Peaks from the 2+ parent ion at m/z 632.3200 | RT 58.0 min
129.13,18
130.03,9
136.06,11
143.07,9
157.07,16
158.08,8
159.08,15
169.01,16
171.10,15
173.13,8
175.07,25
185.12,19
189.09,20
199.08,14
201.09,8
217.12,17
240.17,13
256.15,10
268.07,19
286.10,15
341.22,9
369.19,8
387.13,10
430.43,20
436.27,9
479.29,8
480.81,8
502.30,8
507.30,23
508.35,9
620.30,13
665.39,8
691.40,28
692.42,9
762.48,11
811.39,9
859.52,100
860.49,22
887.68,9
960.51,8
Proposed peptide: DTSTPAALAGGFR
P(correct): 99%
Modifications: none; Chemical formula: C54H86N16O19; Theoretical neutral mass: 1262.6255 Da; Precursor mass error: -0.1 ppm; Explained intensity: 63%; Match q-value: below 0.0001; Species: Mycolicibacterium smegmatis; Measured neutral mass: 1262.625 Da; Residues whose order the peaks leave open: D1-T2, G10-F12
Fragment matches:
157.07  y1-H2O
175.07  y1
189.09  a2
199.08  b2-H2O
217.12  b2
286.10  b3-H2O
387.13  b4-H2O
430.43  y9(2+)
436.27  y4
480.81  y10(2+)
502.30  b5
507.30  y5
508.35  y5 M+1
620.30  y6
691.40  y7
692.42  y7 M+1
762.48  y8
859.52  y9
860.49  y9 M+1
960.51  y10

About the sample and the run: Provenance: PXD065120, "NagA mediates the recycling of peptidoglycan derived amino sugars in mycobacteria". Organism: Mycolicibacterium smegmatis. Conditions of this sample: material: whole cells; medium: Middlebrook 7H9; time: mid-exponential phase (OD600 0.8); genotype: nagA deletion mutant. The proteins had been digested by trypsin. The mass spectrometer was Orbitrap Fusion. Fragment m/z values are accurate only to about 0.5.